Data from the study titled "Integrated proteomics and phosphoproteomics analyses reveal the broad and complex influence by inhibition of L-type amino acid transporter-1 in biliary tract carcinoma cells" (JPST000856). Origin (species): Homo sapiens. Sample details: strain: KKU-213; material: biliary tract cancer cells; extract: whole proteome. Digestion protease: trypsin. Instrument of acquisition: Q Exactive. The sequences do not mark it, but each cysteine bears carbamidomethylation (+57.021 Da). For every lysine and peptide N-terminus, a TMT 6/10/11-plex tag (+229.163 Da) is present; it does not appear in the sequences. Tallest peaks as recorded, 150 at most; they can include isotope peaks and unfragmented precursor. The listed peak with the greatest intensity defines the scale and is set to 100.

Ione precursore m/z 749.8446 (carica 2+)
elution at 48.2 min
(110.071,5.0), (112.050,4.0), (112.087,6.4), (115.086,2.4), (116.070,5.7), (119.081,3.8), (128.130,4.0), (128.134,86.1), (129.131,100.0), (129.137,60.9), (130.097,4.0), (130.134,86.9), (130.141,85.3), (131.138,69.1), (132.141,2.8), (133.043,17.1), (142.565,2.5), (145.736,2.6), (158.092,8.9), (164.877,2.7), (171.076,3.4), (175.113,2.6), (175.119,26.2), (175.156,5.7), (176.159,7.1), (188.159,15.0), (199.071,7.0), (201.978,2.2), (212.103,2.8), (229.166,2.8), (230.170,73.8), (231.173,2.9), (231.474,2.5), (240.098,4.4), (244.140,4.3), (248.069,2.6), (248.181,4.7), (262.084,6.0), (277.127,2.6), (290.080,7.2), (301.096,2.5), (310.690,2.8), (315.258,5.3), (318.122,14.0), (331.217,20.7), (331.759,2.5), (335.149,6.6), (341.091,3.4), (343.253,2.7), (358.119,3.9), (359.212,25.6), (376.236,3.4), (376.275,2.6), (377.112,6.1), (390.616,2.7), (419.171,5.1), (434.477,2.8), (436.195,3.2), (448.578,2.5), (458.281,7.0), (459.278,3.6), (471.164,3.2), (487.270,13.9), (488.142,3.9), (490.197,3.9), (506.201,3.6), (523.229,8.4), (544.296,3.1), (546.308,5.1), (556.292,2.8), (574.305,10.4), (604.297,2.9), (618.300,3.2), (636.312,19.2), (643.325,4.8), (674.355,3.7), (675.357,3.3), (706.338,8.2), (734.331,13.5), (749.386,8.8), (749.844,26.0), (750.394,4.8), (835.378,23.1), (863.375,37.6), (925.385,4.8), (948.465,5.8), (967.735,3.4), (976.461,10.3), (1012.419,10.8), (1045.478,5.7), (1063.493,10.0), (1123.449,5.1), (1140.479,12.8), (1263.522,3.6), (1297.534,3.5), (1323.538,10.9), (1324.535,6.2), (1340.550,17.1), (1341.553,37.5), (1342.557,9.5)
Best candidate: EQSCELSTCR [99%]
Mods: only the fixed ones
Molecular formula: C55[13C]4H100N17[15N]O23S2
Bonds covered: 9 of 9
Protein: Centrosomal protein of 85 kDa (CEP85, Q6P2H3)
Protein positions: 278-287
Protein's organism: Homo sapiens
Observed mass: 1497.675 Da
Fragment matches: 175.119: y1, 335.149: y2, 436.195: y3, 523.229: y4, 636.312: y5, 925.385: y7, 1012.419: y8, 1140.479: y9, 359.212: b1, 487.270: b2, 574.305: b3, 734.331: b4, 863.375: b5, 976.461: b6, 1063.493: b7, 158.092: y1-NH3, 318.122: y2-NH3, 419.171: y3-NH3, 506.201: y4-NH3, 618.300: y5-H2O, 1123.449: y9-NH3, 556.292: b3-H2O, 1045.478: b7-H2O, 331.217: a1, 459.278: a2, 546.308: a3, 706.338: a4, 835.378: a5, 948.465: a6, 749.844: parent^2+, 248.069: int SC, 262.084: int TC, 290.080: int CE, 377.112: int SCE, 490.197: int SCEL, 112.087: imm R-NH3, 133.043: imm C(cam), 230.170: intact tag, 128.130: tag reporter, 128.134: tag reporter, 129.131: tag reporter, 129.137: tag reporter, 130.134: tag reporter, 130.141: tag reporter, 131.138: tag reporter, 132.141: tag reporter M+1, 231.173: intact tag M+1